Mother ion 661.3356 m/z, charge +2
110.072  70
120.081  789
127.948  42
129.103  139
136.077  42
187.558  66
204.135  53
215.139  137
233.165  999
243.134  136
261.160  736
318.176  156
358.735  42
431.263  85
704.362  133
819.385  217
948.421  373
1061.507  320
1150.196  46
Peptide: LFIEDSGELNGK [confident, 99%]
Calculated mass: 1320.6561 Da; Precursor mass error: +0.4 ppm; Intensity explained: 93%; Cleavages seen: 7 of 11; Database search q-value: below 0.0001; Organism: Bacillus subtilis; Neutral mass: 1320.657 Da; Order not fixed by the main ion series: L1-F2, S6-E8, G11-K12
Fragment matches: 120.081 [immonium F]; 129.103 [y1-H2O]; 204.135 [y2]; 215.139 [internal IE-CO]; 233.165 [a2]; 243.134 [internal IE]; 261.160 [b2]; 318.176 [y3]; 431.263 [y4]; 704.362 [y7]; 819.385 [y8]; 948.421 [y9]; 1061.507 [y10]

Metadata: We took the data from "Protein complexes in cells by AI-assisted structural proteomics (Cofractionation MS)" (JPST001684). Sample origin: Bacillus subtilis subsp. subtilis str. 168. Conditions of this sample: strain: 168. Digestion enzyme: trypsin. Instrument for these spectra: Q Exactive.